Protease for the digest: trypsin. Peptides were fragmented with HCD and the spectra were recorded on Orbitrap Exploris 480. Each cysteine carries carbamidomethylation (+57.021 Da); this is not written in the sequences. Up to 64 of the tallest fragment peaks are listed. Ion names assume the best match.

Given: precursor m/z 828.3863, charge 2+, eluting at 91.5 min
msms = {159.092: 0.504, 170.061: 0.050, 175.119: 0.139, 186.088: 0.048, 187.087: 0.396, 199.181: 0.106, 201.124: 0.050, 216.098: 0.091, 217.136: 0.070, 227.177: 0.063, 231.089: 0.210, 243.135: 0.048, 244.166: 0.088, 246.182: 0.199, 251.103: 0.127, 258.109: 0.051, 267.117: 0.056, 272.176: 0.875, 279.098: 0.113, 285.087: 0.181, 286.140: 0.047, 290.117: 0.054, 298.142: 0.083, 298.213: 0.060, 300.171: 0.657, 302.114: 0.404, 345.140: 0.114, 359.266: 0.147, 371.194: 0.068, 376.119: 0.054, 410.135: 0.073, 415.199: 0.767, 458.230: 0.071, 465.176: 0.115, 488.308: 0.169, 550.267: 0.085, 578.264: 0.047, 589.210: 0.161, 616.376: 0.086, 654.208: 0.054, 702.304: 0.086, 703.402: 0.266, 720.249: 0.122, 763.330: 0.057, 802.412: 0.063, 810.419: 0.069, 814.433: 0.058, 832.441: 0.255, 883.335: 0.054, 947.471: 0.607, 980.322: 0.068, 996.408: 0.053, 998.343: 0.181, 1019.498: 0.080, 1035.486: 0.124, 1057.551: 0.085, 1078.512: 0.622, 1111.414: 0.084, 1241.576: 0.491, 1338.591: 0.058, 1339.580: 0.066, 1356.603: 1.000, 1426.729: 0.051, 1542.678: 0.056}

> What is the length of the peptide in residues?
Residues: 13.

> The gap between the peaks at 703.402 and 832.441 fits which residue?
For a gap of 129.039, the match is glutamate (E), with residue mass 129.043.

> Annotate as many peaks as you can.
{"y2+": 246.182, "y3+": 359.266, "y4+": 488.308, "y6+": 703.402, "y7+": 832.441, "y8+": 947.471, "y9+": 1078.512, "y10+": 1241.576, "y11+": 1356.603, "y12+": 1542.678, "b2+": 300.171, "b3+": 415.199, "b4+": 578.264, "y7-H2O+": 814.433, "y11-H2O+": 1338.591, "y11-NH3+": 1339.580, "y12-NH3++": 763.330, "a2+": 272.176, "a4+": 550.267, "internal SQ": 216.098, "internal EI": 243.135, "internal DY-CO": 251.103, "internal QE": 258.109, "internal DY": 279.098, "internal WD": 302.114, "internal ESQ": 345.140, "internal QEI": 371.194, "internal MDE": 376.119, "internal SQEI": 458.230, "internal WDY": 465.176, "imm. W": 159.092}

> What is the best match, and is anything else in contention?
LWDYMDESQEIVK
Confidence: very strong

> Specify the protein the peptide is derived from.
BmLSP-T (BmLSP-T, Q75RW3), residues 88 to 100 (not unique: other genes encoding it, 1).

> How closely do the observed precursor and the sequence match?
From the calculated m/z, 828.3847, an error of +1.9 ppm follows.

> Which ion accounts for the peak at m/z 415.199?
The identity of the m/z 415.199 peak is b3+: the first 3 residues (LWD), charge 1+.